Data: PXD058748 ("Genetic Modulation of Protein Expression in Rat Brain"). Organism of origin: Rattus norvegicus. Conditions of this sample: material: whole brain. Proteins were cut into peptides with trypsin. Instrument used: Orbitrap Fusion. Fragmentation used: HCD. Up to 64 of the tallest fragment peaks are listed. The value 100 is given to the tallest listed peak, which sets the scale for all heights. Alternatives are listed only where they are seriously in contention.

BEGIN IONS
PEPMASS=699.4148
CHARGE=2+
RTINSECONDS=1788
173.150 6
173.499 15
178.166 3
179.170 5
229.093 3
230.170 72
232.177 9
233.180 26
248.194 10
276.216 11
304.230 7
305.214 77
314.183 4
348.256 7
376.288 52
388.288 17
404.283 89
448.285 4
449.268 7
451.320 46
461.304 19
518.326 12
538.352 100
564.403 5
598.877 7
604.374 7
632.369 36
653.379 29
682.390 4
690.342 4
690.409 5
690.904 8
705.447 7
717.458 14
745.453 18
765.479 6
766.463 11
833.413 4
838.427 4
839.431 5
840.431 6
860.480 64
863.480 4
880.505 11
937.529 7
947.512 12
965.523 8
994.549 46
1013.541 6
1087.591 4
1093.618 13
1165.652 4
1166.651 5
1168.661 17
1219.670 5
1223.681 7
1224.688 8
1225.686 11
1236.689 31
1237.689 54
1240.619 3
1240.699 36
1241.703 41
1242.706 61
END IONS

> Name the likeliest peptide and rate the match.
  [+304.2071]-VGGNLDSK[+304.2071] [0.99]

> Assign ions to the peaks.
451.32 → y_1
538.35 → y_2
653.38 → y_3
766.46 → y_4
880.51 → y_5
937.53 → y_6
994.55 → y_7
404.28 → b_1
461.30 → b_2
518.33 → b_3
632.37 → b_4
745.45 → b_5
860.48 → b_6
947.51 → b_7
863.48 → y_5-NH3
376.29 → a_1
604.37 → a_4
717.46 → a_5
690.41 → parent-H2O^2
690.90 → parent-NH3^2
229.09 → GGN internal
305.21 → whole tag

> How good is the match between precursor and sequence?
The mass error is -1.5 ppm, as the calculated m/z is 699.4158.

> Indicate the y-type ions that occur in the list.
y1, y2, y3, y4, y5, y6 and y7.

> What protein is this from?
Glutamate receptor 1 (Gria1, P19490), residues 737 to 744; number of other genes with the same peptide: 6.

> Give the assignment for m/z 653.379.
The signal at m/z 653.379 is annotated y_3: the last 3 residues (DSK), charge 1+.